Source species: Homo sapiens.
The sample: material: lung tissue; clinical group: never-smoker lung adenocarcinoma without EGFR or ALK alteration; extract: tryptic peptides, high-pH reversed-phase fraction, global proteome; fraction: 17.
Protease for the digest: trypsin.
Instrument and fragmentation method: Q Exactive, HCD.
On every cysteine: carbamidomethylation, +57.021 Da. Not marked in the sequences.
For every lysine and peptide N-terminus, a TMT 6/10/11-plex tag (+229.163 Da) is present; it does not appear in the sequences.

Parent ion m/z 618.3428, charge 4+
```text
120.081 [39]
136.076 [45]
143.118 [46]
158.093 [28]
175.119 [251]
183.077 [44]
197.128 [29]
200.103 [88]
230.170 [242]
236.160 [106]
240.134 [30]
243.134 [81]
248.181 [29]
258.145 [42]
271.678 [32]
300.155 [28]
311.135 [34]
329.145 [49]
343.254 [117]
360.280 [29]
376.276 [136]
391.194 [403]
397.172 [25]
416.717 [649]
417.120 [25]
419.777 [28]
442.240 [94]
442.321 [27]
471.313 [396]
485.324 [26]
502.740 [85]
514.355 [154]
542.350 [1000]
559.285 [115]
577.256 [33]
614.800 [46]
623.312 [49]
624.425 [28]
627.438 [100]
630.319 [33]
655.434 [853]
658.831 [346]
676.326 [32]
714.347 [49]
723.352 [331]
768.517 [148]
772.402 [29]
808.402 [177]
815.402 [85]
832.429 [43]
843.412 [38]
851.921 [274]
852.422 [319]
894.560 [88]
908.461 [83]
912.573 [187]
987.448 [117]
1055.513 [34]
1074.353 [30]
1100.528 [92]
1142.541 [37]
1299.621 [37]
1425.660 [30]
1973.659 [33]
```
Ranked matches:
* IQALISGIEAQLGDVRADSER (prob. 0.99)
Modified residues: only the fixed ones
Error: +1.2 ppm
Intensity explained: 89%
Backbone bonds with an ion: 16 of 20
Protein match: Keratin, type I cytoskeletal 19 (KRT19, P08727)
Location: 338-358
Organism: Homo sapiens
Measured neutral mass: 2469.342 Da
Peak labels:
158.093 y1-NH3
175.119 y1
200.103 internal-QA
230.170 whole tag
240.134 internal-ISG-H2O
243.134 internal-IE
258.145 internal-ISG
300.155 internal-GIE
311.135 internal-EAQ-H2O
329.145 internal-EAQ
343.254 b1
391.194 y3
416.717 y7++
442.240 internal-DVRA
471.313 b2
502.740 y9++
514.355 a3
542.350 b3
559.285 y10++
577.256 y5
614.800 y11-NH3++
623.312 y11++
627.438 a4
655.434 b4
658.831 y12++
714.347 y13-H2O++
723.352 y13++
768.517 b5
808.402 y15++
815.402 y7-NH3
832.429 y7
843.412 y16-NH3++
851.921 y16++
852.422 y16++ isotope
894.560 b7-H2O
908.461 y17++
912.573 b7
987.448 y9-NH3
1100.528 y10-NH3
1299.621 y12-NH3